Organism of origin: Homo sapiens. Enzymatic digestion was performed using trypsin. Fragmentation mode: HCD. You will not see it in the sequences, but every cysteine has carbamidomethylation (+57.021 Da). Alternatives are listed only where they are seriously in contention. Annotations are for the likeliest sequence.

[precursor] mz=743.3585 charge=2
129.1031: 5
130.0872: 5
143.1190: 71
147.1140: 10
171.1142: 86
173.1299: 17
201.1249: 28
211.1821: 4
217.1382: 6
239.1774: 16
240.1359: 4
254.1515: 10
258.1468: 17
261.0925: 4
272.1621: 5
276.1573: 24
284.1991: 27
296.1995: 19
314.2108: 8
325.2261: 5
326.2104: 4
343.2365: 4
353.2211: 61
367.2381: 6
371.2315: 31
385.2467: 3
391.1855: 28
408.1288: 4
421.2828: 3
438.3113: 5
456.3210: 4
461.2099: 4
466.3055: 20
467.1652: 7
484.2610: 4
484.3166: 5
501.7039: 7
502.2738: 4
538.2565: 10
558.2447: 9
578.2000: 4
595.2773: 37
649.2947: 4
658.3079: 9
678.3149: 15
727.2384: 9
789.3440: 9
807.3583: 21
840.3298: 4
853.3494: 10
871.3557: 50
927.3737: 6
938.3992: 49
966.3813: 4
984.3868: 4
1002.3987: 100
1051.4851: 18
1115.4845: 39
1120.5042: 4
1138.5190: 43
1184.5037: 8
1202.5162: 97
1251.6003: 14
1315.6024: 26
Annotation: 147.1140 y1; 276.1573 y2; 391.1855 y3; 538.2565 y4; 595.2773 y5; 871.3557 y7; 1002.3987 y8; 501.7039 y8^2; 1115.4845 y9; 558.2447 y9^2; 1202.5162 y10; 1315.6024 y11; 658.3079 y11^2; 171.1142 b2; 284.1991 b3; 371.2315 b4; 484.3166 b5; 129.1031 y1-H2O; 130.0872 y1-NH3; 258.1468 y2-H2O; 678.3149 y6-CH4SO; 807.3583 y7-CH4SO; 853.3494 y7-H2O; 938.3992 y8-CH4SO; 984.3868 y8-H2O; 1051.4851 y9-CH4SO; 1138.5190 y10-CH4SO; 1184.5037 y10-H2O; 1251.6003 y11-CH4SO; 649.2947 y11-H2O^2; 353.2211 b4-H2O; 466.3055 b5-H2O; 143.1190 a2; 343.2365 a4; 456.3210 a5; 173.1299 int. IS-CO; 201.1249 int. IS; 261.0925 int. ME; 296.1995 int. ISL-H2O; 314.2108 int. ISL; 408.1288 int. MEM(+15.99); 461.2099 int. SLME; 467.1652 int. M(+15.99)GFD
Shortlist:
1. AVISLMEM(+15.99)GFDEK [99%]
Molecular formula: C64H104N14O22S2 | Calculated monoisotopic mass: 1484.6891 Da | Mass error: +9.0 ppm | Intensity explained: 90% | Bond coverage: 10 of 12 | Residues the ladder does not order: A1-V2, E7-M8